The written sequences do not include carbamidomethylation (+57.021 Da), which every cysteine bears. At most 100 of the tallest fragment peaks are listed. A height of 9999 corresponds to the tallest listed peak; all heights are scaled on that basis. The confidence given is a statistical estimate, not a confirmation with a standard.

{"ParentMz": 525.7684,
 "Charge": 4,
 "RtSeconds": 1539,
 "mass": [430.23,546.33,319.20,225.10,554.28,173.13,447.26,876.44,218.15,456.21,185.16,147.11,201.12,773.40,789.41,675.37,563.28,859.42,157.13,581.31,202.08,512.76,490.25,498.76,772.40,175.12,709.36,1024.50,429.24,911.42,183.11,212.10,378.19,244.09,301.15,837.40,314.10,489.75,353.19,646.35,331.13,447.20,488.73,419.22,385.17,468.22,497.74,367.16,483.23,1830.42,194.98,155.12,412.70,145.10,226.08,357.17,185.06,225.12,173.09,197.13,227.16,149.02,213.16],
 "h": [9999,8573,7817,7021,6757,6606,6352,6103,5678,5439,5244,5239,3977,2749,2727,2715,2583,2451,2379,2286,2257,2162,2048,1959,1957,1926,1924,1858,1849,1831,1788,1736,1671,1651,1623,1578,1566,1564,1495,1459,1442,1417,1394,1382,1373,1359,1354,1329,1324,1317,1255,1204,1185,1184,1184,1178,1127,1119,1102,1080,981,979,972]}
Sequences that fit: {"SHKDIQDSLTVSNEVQTAK": "99%"}
Modified residues: none
Error: -2.4 ppm
Matched intensity: 68%
Bond coverage: 17 of 18
Protein: F-actin-capping protein subunit alpha-2 (CAPZA2, P47755)
Protein positions: 208-226
Order taken from the database: S1-H2
Fragment annotation: int. TA-CO (145.10) | y1 (147.11) | int. TA (173.09) | y2-NH3 (201.12) | int. SN (202.08) | y2 (218.15) | b2 (225.10) | int. QD (244.09) | int. VSN (301.15) | y3 (319.20) | int. QDS (331.13) | b3 (353.19) | int. DIQ (357.17) | b7^2 (412.70) | y4-H2O (429.24) | y4-NH3 (430.23) | b8-H2O^2 (447.20) | y4 (447.26) | b8^2 (456.21) | b4 (468.22) | b9^2 (512.76) | y5 (546.33) | b10-H2O^2 (554.28) | b10^2 (563.28) | b5 (581.31) | y6 (675.37) | b6 (709.36) | y7-NH3 (772.40) | y7 (789.41) | y8-NH3 (859.42) | y8 (876.44) | b8 (911.42) | b9 (1024.50)

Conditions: The biological source of the sample is Homo sapiens. Tandem mass spectra were obtained by HCD.